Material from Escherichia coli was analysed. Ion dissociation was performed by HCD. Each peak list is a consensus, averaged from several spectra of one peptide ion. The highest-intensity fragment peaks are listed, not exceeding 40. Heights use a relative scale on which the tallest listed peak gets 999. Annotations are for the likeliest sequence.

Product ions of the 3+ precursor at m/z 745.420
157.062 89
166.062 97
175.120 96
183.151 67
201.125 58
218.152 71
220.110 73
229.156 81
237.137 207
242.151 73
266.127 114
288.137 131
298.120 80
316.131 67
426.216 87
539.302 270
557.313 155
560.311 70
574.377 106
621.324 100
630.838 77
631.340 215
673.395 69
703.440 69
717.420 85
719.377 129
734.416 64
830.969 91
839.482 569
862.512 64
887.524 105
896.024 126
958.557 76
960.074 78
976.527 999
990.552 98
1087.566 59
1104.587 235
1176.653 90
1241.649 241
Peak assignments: 175.120: y1, 976.527: y8, 1104.587: y9, 1241.649: y10, 621.324: y10++, 734.416: y12++, 839.482: y14++, 896.024: y15++, 960.074: y16++, 316.131: b2, 557.313: b4, 1087.566: y9-NH3, 830.969: y14-NH3++, 298.120: b2-H2O, 426.216: b3-H2O, 539.302: b4-H2O, 288.137: a2, 266.127: internal-HQ, 574.377: internal-PLLIH
Proposed peptide: EWKIPLLIHQPSYNLLNR, 0.90
Mods: none
Molecular formula: C105H164N28O26
Calculated monoisotopic mass: 2233.2372 Da
Matched intensity: 65%
Backbone bonds with an ion: 8 of 17
Order taken from the database: E1-W2, P5-L6, P11-N17